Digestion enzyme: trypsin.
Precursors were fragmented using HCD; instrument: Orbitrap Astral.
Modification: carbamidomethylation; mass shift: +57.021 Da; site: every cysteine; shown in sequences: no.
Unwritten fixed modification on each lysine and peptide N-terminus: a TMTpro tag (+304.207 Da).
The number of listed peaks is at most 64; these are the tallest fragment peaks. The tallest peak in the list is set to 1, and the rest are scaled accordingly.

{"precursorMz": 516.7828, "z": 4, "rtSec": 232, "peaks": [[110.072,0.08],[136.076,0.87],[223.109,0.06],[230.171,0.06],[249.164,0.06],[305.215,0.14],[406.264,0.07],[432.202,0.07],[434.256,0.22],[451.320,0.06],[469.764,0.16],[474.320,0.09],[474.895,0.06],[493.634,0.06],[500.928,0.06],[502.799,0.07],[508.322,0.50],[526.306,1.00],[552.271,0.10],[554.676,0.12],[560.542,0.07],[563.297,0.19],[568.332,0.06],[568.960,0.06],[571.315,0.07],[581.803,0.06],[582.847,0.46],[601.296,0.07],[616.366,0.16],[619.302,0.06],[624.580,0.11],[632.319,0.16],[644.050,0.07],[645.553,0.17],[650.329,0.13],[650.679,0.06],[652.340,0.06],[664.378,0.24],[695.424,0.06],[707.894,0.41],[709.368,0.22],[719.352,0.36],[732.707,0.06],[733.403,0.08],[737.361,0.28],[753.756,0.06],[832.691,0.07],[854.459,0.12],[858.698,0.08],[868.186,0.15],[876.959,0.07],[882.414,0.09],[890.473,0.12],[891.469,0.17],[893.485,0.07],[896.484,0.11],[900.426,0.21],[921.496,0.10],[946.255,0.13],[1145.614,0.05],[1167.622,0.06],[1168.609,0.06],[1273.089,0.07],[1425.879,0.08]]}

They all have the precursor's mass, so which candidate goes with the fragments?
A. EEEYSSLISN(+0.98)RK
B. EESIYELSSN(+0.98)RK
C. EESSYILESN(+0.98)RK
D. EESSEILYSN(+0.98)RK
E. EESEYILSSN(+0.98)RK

C, i.e. EESSYILESN(+0.98)RK.

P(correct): 90%
Assigned peaks: y1 +K at 451.320, y5^2 at 469.764, y6^2 +L at 526.306, y7^2 +I at 582.847, y8^2 +Y at 664.378, y9^2 +S at 707.894, b1 +E at 434.256, b2 +E at 563.297, b3 +S at 650.329, b4 +S at 737.361, b5 +Y at 900.426, y5-17 at 921.496, b3-18 at 632.319, b4-18 at 719.352, b5-18 at 882.414, a1 at 406.264, a4 at 709.368, imm. Y at 136.076, tag ion at 305.215